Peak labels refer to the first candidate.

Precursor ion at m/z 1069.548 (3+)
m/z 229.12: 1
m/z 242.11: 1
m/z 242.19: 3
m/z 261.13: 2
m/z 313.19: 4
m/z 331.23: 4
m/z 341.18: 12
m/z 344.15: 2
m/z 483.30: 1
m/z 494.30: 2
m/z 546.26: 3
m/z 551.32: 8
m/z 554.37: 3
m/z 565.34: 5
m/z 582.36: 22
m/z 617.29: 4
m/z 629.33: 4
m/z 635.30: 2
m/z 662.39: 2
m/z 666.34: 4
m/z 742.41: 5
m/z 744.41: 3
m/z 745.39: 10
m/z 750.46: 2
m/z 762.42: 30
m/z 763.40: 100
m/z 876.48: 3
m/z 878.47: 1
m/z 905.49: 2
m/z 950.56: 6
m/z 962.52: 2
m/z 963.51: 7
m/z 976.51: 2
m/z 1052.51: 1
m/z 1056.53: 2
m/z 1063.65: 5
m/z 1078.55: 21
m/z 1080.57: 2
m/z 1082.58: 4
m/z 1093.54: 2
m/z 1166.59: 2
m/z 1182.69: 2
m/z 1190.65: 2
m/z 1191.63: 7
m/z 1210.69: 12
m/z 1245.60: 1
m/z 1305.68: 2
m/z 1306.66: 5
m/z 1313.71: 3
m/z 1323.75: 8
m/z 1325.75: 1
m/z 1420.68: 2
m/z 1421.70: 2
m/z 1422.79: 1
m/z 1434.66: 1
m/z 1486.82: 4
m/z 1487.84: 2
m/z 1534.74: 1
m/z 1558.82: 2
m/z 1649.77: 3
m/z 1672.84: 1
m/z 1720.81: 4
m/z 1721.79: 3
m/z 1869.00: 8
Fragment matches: y3 = 331.23, y4 = 494.30, y5 = 551.32, y6 = 666.34, y7 = 763.40, y8 = 876.48, y9 = 963.51, y10 = 1078.55, y11 = 1191.63, y12 = 1306.66, y13 = 1420.68, y14 = 1534.74, y15 = 1649.77, y16 = 1720.81, b2 = 242.19, b5 = 483.30, b6 = 582.36, b8 = 750.46, b10 = 950.56, b11 = 1063.65, b12 = 1210.69, b13 = 1323.75, b13^2 = 662.39, b14 = 1486.82, b6-NH3 = 565.34, b20-NH3^2 = 1056.53, a6 = 554.37, a12 = 1182.69, internal DI = 229.12, internal LM[+15.9949] = 261.13, internal PSGV = 341.18, internal DID = 344.15, internal PN[+0.9840]GYLA = 617.29, internal PASLLM[+15.9949] = 629.33
Call: KLPSGVPASLLM[+15.9949]LYADNNDIDSIPN[+0.9840]GYLAK (prob. 98%)
Mods: oxidation on M12 and deamidation on N25
Elemental formula: C143H228N34O47S
Calculated monoisotopic mass: 3205.6217 Da
Cleavages seen: 22 of 29
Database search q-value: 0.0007

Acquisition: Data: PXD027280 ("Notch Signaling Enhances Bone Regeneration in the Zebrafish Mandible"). Sample source (organism): Danio rerio. Homogenized mandible tissue protein (200 µg) digested by FASP with LysC and trypsin, C18 desalted; nanoUPLC 180 min reversed-phase gradient on Q Exactive HF, positive ESI, Top15 data-dependent HCD. Recorded for this sample: material: regenerating mandible tissue. The protease used was trypsin. MS used: Q Exactive HF. Peaks come from MaxQuant's processed lists, in which most multiply charged fragments are given as 1+.